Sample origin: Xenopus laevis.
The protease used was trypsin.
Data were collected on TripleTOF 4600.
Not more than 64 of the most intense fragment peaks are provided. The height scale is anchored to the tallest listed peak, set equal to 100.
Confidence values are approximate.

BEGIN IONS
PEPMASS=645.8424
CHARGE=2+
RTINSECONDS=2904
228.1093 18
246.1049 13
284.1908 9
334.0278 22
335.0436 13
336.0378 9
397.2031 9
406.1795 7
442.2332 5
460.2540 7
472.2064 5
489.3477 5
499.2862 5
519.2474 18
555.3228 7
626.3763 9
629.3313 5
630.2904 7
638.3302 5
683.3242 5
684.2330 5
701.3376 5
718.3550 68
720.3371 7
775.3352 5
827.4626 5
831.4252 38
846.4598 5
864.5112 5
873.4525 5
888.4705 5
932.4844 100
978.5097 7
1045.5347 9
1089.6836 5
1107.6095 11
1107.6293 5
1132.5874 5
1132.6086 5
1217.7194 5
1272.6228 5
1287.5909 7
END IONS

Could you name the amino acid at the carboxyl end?
R, that is, arginine.

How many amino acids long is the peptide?
12 residues in total.

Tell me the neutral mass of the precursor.
Result 1289.670 Da; calc: (m/z − 1.00728) × 2.

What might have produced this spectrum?
TGSITLAQTQDR
Posterior probability: 99%

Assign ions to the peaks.
932.4844 = y8 | 718.3550 = y6 | 831.4252 = y7 | 519.2474 = y4 | 246.1049 = b3 | 1045.5347 = y9 | 555.3228 = b6-H2O | 630.2904 = y5-NH3 | 442.2332 = b5-H2O | 873.4525 = b9 | 1132.5874 = y10